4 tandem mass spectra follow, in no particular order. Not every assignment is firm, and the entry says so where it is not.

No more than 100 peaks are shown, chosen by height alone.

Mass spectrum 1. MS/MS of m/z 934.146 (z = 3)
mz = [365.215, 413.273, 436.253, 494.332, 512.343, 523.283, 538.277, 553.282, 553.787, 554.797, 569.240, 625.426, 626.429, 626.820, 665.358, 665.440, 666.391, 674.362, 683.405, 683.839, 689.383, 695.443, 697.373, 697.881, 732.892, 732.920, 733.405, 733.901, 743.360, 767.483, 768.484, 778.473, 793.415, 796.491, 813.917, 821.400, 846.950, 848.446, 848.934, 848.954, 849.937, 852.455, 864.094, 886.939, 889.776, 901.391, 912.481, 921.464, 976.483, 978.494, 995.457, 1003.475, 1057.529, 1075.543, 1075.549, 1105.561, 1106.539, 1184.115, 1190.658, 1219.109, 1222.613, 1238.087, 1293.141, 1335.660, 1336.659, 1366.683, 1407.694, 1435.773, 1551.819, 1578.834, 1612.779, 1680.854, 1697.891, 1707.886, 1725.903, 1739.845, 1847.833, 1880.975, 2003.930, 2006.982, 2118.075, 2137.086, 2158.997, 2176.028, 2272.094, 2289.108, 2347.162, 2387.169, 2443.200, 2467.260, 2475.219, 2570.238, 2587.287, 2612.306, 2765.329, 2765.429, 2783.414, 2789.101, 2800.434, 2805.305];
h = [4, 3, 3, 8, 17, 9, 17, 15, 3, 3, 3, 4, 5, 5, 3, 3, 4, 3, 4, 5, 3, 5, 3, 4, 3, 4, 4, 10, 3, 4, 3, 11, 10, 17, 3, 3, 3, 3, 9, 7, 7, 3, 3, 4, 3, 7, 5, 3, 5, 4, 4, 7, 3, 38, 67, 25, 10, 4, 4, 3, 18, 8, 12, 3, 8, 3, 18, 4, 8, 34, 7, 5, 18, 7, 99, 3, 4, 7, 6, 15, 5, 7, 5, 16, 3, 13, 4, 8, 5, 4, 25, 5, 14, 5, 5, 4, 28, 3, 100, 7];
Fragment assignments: no ion series assigned
Top candidate: no peptide assigned

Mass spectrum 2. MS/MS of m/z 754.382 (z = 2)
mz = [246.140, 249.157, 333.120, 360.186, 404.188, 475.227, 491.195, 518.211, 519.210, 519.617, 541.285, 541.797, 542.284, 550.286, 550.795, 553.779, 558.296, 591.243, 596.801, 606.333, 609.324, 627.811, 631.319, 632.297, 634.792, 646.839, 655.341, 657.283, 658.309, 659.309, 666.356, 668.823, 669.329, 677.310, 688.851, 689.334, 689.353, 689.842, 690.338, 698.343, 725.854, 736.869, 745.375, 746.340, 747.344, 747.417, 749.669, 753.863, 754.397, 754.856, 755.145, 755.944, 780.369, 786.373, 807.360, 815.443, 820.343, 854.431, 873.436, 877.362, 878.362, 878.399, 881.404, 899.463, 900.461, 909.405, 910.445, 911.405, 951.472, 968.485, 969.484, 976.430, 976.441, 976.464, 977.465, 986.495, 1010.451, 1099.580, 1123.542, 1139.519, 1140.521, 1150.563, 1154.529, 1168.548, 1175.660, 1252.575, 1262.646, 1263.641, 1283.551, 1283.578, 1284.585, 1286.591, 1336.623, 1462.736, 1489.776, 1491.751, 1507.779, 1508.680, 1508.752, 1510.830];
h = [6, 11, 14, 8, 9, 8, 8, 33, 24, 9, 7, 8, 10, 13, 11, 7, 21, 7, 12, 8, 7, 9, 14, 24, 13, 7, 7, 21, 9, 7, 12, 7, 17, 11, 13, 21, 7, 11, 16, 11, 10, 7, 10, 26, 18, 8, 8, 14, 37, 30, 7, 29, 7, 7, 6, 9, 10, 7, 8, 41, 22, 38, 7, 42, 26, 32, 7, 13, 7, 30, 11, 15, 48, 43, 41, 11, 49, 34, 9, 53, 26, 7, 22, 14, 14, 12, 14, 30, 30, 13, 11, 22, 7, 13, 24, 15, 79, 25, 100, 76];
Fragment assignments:
246.140,y2
609.324,y5
1175.660,y10
333.120,b3
786.373,b7
899.463,b8
986.495,b9
1099.580,b10
550.286,b10^2+
1262.646,b11
688.851,b12^2+
968.485,b9-18
541.285,b10-18^2+
745.375,parent-18^2+
754.397,parent^2+
1507.779,parent
689.353,b12^2+ 13C
900.461,b8 13C
969.484,b9-18 13C
Top candidate: ANM[Oxidation]PDKIISLYNI - tentative, 55%

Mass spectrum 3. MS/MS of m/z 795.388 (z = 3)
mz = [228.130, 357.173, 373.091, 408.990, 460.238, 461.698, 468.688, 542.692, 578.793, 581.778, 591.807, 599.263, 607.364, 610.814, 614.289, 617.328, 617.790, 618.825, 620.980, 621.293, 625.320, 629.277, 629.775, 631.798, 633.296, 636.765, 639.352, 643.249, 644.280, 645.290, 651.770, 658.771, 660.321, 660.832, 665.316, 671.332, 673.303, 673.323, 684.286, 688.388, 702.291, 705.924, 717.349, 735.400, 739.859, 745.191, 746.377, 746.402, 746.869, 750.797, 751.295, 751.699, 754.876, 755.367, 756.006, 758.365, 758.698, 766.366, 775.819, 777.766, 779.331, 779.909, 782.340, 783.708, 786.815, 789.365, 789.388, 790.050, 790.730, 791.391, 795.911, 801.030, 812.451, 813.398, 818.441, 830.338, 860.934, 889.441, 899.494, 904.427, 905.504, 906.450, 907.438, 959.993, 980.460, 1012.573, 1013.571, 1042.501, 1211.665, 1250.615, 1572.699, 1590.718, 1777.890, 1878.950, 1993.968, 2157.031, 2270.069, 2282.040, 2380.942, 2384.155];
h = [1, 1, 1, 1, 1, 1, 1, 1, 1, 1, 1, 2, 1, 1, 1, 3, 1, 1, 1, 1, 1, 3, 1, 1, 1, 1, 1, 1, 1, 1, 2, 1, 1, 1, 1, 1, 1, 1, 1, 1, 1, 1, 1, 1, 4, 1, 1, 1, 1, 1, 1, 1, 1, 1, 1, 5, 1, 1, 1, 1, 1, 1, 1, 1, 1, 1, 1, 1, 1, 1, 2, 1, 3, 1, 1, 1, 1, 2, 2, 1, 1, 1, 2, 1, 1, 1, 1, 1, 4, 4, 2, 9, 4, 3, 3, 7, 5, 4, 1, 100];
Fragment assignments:
906.450,y7
578.793,y9^2+
660.321,y10^2+
746.377,y12^2+
860.934,y14^2+
1777.890,y15
889.441,y15^2+
1878.950,y16
1993.968,y17
2157.031,y18
228.130,b2
671.332,b12^2+
739.859,b13^2+
813.398,b14^2+
789.388,parent-18^3+
2384.155,parent
Top candidate: INYDTGTKTAYLHFNENVQR - fairly confident, 90%
Elemental formula: C105H158N30O34
Backbone bonds with an ion: 11 of 19
Cleavage: one end was not made by the enzyme

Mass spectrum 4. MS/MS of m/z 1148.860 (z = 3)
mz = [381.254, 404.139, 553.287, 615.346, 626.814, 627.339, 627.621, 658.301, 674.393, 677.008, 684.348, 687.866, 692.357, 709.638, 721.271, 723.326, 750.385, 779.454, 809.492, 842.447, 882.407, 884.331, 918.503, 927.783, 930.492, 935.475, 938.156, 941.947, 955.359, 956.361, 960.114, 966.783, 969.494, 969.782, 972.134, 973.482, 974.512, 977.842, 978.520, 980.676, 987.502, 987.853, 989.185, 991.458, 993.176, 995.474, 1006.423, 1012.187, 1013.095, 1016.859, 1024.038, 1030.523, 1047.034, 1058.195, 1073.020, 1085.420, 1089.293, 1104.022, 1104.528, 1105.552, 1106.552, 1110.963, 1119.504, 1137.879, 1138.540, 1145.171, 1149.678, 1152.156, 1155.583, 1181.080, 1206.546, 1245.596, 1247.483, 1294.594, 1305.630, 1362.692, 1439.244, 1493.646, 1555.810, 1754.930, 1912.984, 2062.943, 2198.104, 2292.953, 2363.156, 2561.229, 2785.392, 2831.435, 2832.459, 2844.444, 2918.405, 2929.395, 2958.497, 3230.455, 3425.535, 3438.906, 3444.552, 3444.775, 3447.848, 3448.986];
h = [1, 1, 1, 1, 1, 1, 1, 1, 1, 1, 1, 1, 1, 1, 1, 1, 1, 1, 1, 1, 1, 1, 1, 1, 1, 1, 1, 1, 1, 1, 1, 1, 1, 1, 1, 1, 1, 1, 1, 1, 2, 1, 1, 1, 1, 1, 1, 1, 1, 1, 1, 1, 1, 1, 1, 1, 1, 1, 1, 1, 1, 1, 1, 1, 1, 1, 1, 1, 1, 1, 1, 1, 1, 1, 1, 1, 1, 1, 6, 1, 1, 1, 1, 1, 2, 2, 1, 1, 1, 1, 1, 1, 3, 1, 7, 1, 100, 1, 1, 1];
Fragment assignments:
809.492,y7
615.346,y11^2+
1555.810,y14
842.447,y15^2+
1754.930,y16
1912.984,y18
2198.104,y21
1181.080,y22^2+
1245.596,y23^2+
2561.229,y24
3230.455,y29
721.271,b6
884.331,b7
955.359,b8
1247.483,b10
3444.552,parent
956.361,b8 13C
Top candidate: VDFDDEYAEYGNNGTAQPNDSSFVHLVTALR - tentative, 60%

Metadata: The proteins underwent trypsin digestion. These are CID spectra acquired on timsTOF Pro.